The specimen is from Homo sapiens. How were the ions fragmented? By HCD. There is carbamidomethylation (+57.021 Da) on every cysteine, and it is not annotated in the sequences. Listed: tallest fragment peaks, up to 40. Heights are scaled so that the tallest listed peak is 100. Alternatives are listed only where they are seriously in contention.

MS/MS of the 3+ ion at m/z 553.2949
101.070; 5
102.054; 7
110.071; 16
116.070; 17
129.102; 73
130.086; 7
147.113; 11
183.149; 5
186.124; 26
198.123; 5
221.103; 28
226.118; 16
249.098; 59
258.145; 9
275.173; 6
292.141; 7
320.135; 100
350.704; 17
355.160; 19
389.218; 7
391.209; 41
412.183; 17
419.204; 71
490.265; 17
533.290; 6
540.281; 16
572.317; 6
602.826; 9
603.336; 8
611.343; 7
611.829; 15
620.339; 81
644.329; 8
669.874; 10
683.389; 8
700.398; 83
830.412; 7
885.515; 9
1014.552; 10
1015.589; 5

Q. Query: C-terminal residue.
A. K, that is, lysine.

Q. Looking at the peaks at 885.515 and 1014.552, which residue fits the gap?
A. Subtraction gives 129.037, which matches the residue mass of glutamate (E) (129.043).

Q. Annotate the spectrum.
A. 147.113: y1 | 275.173: y2 | 389.218: y3 | 490.265: y4 | 700.398: y6 | 350.704: y6^2 | 885.515: y8 | 1014.552: y9 | 620.339: y11^2 | 669.874: y12^2 | 249.098: b2 | 320.135: b3 | 419.204: b4 | 129.102: y1-H2O | 130.086: y1-NH3 | 258.145: y2-NH3 | 611.829: y11-NH3^2 | 221.103: a2 | 292.141: a3 | 391.209: a4 | 186.124: internal GK | 198.123: internal PQ-CO | 226.118: internal PQ | 355.160: internal PQE | 412.183: internal PQEG | 540.281: internal PQEGK | 101.070: Q immonium | 102.054: E immonium | 110.071: H immonium

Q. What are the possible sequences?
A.
1. [-17.0265]-QHAVPQEGKPITNQK	almost certain

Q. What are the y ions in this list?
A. y1, y2, y3, y4, y6, y8, y9, y11 and y12.